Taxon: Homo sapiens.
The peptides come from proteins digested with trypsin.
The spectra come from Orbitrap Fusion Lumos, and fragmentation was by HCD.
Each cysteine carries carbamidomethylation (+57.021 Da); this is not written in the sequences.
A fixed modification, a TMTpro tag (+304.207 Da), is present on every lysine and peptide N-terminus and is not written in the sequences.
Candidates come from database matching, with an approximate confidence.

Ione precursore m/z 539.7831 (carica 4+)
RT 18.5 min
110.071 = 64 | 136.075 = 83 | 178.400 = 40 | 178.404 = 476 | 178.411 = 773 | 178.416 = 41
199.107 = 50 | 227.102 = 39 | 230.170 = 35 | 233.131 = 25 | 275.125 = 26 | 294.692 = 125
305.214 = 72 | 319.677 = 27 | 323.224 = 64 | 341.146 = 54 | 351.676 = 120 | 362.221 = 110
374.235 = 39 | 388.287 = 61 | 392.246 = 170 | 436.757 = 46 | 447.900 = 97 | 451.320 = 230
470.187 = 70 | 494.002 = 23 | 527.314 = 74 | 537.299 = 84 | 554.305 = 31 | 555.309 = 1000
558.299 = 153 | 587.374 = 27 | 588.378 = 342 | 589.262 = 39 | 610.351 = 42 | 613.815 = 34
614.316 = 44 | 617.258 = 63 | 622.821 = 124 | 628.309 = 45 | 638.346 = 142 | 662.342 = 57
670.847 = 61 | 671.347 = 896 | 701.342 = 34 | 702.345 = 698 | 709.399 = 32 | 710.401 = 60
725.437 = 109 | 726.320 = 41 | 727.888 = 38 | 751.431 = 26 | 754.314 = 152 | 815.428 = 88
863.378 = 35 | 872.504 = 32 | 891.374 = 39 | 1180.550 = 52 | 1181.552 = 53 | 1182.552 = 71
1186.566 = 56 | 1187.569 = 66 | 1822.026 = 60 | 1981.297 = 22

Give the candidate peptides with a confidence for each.
SYM[+15.9949]IPENEFHHK
Probability correct: 0.99

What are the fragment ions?
110.071  imm(H)
136.075  imm(Y)
199.107  int(PE-CO)
227.102  int(PE)
275.125  int(HH)
294.692  y2^2
305.214  tag ion
341.146  int(PEN)
392.246  b1
436.757  y4^2
447.900  y8^3
451.320  y1
470.187  int(PENE)
527.314  a2
537.299  b2-H2O
555.309  b2
558.299  y6^2
588.378  y2
613.815  y7-H2O^2
614.316  y7-H2O^2 13C
617.258  int(PENEF)
622.821  y7^2
638.346  b3-CH4SO
662.342  y8-H2O^2
671.347  y8^2
702.345  b3
725.437  y3
727.888  y9^2
751.431  b4-CH4SO
754.314  int(PENEFH)
815.428  b4
872.504  y4

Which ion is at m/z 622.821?
m/z 622.821 = y7^2; the last 7 residues (ENEFHHK), charge 2+.

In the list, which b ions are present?
b1, b2, b3 and b4.

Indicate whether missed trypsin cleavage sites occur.
None.

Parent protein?
THO complex subunit 2 (THOC2, Q8NI27), residues 1178 to 1189.